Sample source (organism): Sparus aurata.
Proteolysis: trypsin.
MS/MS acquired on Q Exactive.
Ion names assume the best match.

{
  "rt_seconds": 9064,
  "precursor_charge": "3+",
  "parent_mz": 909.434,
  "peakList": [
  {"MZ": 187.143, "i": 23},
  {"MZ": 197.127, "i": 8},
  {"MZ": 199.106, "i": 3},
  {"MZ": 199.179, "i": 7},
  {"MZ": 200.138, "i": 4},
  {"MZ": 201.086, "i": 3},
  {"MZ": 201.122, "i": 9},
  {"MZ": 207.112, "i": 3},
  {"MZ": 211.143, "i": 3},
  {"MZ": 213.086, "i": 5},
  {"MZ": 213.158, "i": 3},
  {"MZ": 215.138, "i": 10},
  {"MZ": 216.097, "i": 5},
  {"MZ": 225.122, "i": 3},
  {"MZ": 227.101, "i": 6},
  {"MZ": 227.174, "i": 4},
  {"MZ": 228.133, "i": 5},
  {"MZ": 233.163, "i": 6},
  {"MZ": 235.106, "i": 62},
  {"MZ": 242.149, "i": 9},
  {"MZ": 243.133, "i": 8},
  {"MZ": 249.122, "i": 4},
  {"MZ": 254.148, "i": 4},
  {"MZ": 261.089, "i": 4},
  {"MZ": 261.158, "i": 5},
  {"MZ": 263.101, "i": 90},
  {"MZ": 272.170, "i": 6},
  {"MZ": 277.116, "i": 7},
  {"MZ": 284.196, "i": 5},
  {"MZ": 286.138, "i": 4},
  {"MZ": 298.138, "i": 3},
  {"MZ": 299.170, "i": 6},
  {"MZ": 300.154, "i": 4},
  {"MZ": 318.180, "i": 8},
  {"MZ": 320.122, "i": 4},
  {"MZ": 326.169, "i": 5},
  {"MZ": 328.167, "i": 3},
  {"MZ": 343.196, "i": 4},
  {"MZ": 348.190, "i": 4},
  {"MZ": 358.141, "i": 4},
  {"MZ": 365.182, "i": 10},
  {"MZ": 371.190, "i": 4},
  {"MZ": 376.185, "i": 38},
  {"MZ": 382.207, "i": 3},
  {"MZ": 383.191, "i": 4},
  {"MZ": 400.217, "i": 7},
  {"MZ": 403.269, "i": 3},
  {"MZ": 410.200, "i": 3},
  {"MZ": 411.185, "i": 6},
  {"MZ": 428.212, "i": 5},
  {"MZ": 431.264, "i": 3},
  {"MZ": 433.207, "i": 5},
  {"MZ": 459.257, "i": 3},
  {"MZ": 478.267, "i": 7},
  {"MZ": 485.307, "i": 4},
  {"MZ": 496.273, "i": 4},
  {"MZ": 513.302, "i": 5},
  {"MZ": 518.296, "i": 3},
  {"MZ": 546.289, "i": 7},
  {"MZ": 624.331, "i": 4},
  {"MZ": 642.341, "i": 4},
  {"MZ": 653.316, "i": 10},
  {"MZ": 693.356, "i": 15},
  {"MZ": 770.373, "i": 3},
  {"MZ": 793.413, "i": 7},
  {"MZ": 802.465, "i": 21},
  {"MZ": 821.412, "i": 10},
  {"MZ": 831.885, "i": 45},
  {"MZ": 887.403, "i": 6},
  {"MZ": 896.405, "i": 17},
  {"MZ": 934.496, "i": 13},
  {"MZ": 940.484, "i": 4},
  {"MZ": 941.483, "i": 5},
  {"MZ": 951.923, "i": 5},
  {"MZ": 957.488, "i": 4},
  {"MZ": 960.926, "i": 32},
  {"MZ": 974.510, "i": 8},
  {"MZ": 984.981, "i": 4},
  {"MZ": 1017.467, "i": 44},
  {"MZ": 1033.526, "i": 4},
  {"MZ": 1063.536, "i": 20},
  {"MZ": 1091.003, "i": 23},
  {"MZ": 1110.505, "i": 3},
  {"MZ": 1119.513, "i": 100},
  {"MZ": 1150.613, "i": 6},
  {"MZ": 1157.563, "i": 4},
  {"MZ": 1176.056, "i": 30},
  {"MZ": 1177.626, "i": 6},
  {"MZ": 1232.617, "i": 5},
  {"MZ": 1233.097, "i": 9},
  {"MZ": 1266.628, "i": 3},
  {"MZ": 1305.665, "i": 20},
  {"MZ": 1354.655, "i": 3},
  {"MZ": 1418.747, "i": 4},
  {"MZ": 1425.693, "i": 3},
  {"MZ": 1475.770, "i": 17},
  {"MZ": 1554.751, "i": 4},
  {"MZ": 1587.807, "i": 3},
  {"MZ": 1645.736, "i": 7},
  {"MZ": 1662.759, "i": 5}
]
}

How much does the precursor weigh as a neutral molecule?
Result 2725.280 Da; calc: (m/z − 1.00728) × 3.

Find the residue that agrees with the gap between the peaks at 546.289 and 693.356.
The residue mass of phenylalanine (F) is 147.068, which matches the gap of 147.067.

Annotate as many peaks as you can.
m/z 272.170: y2 +PR
m/z 802.465: y6
m/z 974.510: y8 +GD
m/z 653.316: y11^2 +MAE
m/z 1662.759: y14 +PME
m/z 831.885: y14^2
m/z 896.405: y15^2 +E
m/z 960.926: y16^2 +E
m/z 1017.467: y17^2 +L
m/z 1091.003: y18^2 +F
m/z 1119.513: y19^2 +G
m/z 1176.056: y20^2 +L
m/z 263.101: b2 +DF
m/z 376.185: b3 +L
m/z 546.289: b5 +LG
m/z 693.356: b6 +F
m/z 957.488: y8-NH3
m/z 1157.563: y10-NH3
m/z 1645.736: y14-NH3
m/z 887.403: y15-H2O^2
m/z 951.923: y16-H2O^2
m/z 1110.505: y19-H2O^2
m/z 235.106: a2
m/z 348.190: a3
m/z 518.296: a5
m/z 199.106: EP-CO internal
m/z 199.179: LL-CO internal
m/z 200.138: VQ-CO internal
m/z 201.086: AE internal
m/z 215.138: LE-CO internal
m/z 225.122: LE-H2O internal
m/z 227.101: EP internal
m/z 227.174: LL internal
m/z 228.133: VQ internal
m/z 233.163: FL-CO internal
m/z 243.133: LE internal
m/z 261.089: ME internal
m/z 261.158: FL internal
m/z 284.196: LLG internal
m/z 318.180: LGF internal
m/z 358.141: EPM internal
m/z 431.264: FLLG internal

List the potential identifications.
DFLLGFLEEPMEMAEGDVQFRPR - almost certain

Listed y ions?
y2, y6, y8, y11, y14, y15, y16, y17, y18, y19 and y20.

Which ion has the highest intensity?
The annotation at m/z 1119.513 is y19^2, which stands for the last 19 residues (GFLEEPMEMAEGDVQFRPR), charge 2+.

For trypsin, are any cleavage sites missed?
It has none.

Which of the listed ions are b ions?
b2, b3, b5 and b6.